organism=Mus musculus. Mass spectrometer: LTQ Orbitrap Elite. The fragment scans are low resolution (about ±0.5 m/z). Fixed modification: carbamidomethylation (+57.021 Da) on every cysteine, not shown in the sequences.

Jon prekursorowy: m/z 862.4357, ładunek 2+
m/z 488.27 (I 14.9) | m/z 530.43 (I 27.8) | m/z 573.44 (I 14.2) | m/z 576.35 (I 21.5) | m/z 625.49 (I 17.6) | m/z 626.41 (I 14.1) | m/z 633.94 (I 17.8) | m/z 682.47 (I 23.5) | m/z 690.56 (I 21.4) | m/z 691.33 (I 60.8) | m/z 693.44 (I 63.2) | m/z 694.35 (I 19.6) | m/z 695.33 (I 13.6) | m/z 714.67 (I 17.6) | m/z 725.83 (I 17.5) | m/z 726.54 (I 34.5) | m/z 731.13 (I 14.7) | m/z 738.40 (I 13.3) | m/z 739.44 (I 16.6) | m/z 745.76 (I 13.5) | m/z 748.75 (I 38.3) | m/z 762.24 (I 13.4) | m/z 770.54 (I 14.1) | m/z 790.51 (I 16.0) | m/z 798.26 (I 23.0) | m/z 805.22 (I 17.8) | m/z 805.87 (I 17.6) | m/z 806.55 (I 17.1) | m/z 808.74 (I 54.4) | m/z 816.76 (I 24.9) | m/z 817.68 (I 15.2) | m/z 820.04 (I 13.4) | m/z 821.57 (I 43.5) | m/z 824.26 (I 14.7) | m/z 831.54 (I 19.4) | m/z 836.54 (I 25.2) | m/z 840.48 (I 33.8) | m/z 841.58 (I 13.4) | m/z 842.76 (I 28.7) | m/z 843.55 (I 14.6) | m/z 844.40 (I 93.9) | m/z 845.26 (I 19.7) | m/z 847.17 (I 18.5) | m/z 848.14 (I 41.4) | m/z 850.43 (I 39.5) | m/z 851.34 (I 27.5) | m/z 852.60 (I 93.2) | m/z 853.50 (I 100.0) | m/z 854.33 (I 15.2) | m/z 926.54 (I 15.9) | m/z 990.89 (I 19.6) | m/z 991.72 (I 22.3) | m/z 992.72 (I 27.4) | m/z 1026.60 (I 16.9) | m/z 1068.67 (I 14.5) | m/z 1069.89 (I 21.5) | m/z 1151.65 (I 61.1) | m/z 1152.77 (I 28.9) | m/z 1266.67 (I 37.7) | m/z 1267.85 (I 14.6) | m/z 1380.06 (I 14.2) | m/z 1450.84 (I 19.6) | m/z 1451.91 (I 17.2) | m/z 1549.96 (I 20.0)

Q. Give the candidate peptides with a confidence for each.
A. ICALDCGLKYNQIR
ID confidence: 99%

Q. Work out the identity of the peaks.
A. 530.43 [y4] | 693.44 [y5] | 821.57 [y6] | 991.72 [y8] | 1151.65 [y9] | 576.35 [y9++] | 1266.67 [y10] | 633.94 [y10++] | 690.56 [y11++] | 1450.84 [y12] | 573.44 [b5] | 790.51 [b7] | 1549.96 [b13] | 853.50 [p-H2O++] | 694.35 [y5 isotope] | 1152.77 [y9 isotope] | 1267.85 [y10 isotope] | 1451.91 [y12 isotope]

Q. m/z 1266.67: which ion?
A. Assignment for m/z 1266.67: y10, i.e. the last 10 residues (DCGLKYNQIR), charge 1+.